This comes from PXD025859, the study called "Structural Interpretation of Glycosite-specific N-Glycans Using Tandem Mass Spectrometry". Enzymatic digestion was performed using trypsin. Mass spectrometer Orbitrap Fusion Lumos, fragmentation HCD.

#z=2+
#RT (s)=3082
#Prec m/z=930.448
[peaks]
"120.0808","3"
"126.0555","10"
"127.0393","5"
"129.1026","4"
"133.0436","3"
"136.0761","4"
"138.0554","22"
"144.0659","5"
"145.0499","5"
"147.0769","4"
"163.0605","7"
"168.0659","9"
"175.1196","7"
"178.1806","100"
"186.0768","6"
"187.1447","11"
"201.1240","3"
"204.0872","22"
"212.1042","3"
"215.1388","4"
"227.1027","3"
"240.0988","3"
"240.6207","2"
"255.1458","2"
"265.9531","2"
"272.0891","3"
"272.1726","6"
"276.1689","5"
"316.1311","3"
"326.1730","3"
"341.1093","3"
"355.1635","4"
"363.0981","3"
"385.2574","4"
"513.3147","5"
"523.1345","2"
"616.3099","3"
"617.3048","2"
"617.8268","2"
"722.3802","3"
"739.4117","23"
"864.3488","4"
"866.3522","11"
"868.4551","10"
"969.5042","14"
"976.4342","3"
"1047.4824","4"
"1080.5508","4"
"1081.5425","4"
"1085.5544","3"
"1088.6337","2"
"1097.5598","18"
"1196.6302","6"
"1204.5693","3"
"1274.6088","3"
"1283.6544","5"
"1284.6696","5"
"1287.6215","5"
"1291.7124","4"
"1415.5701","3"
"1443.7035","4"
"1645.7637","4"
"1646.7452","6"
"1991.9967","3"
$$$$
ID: TISDC(+57.02)SVQTEPEQLPR
Estimated confidence: near certain, 99%
PTMs: carbamidomethylation on C5 | Calculated mass: 1858.8731 Da | Share of listed intensity explained: 30% | Bonds covered: 12 of 15 | Protein: Protein bassoon (Bsn, O88737) | Taxon: Mus musculus | Observed mass: 1858.881 Da | Residues the ladder does not order: T1-I2, S3-D4, P11-E12
Annotation: 175.1196 = y1, 272.1726 = y2, 385.2574 = y3, 513.3147 = y4, 739.4117 = y6, 868.4551 = y7, 969.5042 = y8, 1097.5598 = y9, 1196.6302 = y10, 1283.6544 = y11, 1443.7035 = y12, 1645.7637 = y14, 215.1388 = b2, 255.1458 = y2-NH3, 722.3802 = y6-NH3, 187.1447 = a2, 355.1635 = int(PEQ), 363.0981 = int(SDC(+57.02)), 133.0436 = immonium C(cam)